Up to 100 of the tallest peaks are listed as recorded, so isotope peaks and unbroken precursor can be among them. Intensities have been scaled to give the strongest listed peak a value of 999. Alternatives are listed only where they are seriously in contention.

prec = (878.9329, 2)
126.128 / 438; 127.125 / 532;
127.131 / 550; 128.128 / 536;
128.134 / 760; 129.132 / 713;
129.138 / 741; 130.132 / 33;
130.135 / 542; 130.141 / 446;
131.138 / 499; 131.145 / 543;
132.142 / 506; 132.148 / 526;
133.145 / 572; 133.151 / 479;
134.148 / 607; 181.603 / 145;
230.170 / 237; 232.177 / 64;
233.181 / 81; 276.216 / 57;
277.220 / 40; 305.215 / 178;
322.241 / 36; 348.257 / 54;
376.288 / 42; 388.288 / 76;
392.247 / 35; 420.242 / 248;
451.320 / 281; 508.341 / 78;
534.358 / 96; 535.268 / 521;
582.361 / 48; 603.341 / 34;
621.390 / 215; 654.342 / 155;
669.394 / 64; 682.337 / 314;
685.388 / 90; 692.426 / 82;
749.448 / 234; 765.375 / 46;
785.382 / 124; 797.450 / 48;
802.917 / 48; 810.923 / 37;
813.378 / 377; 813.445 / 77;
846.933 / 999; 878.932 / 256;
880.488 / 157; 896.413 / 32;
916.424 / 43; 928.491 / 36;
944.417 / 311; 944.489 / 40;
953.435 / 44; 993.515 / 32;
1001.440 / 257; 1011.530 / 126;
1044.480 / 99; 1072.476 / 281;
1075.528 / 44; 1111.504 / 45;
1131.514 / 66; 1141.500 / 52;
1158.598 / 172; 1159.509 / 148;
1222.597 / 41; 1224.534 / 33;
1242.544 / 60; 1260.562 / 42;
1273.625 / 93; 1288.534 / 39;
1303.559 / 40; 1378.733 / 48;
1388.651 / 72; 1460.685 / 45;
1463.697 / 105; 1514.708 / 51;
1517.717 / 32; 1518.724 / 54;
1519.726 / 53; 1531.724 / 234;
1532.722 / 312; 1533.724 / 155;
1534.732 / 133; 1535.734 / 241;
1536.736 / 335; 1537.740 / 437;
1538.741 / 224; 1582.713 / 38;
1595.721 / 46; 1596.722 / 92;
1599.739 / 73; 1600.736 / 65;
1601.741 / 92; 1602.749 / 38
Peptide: [TMTpro]-DDFMMGASM[Oxidation]K[TMTpro] (confident, 99%)
Chemical formula: C62[13C]14H123N13[15N]4O23S3 | Theoretical neutral mass: 1755.8491 Da | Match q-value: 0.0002 | Order taken from the database: none
Marked peaks:
* 846.933 = p-CH4SO++
* 128.134 = reporter
* 129.138 = reporter
* 129.132 = reporter
* 134.148 = reporter
* 133.145 = reporter
* 127.131 = reporter
* 131.145 = reporter
* 130.135 = reporter
* 128.128 = reporter
* 127.125 = reporter
* 132.148 = reporter
* 535.268 = b(2)
* 132.142 = reporter
* 131.138 = reporter
* 133.151 = reporter
* 130.141 = reporter
* 126.128 = reporter
* 813.378 = b(4)
* 682.337 = b(3)
* 944.417 = b(5)
* 451.320 = y(1)
* 1072.476 = b(7)
* 1001.440 = b(6)
* 878.932 = p++
* 420.242 = b(1)
* 749.448 = y(5)-CH4SO
* 621.390 = y(3)-CH4SO
* 305.215 = tag ion
* 1158.598 = y(8)-CH4SO
* 880.488 = y(6)-CH4SO
* 654.342 = a(3)
* 1159.509 = b(8)
* 1011.530 = y(7)-CH4SO
* 785.382 = a(4)
* 1044.480 = a(7)
* 534.358 = y(2)-CH4SO
* 1273.625 = y(9)-CH4SO
* 685.388 = y(3)
* 692.426 = y(4)-CH4SO
* 813.445 = y(5)
* 1131.514 = a(8)
* 1242.544 = b(9)-CH4SO
* 1141.500 = b(8)-H2O
* 1075.528 = y(7)
* 916.424 = a(5)
* 1222.597 = y(8)
* 944.489 = y(6)
* 1288.534 = b(9)-H2O
* 392.247 = a(1)
* 130.132 = reporter

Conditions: The sample originates from Mus musculus. For digestion, trypsin was used. Fragment spectra were generated by HCD and measured on Orbitrap Eclipse.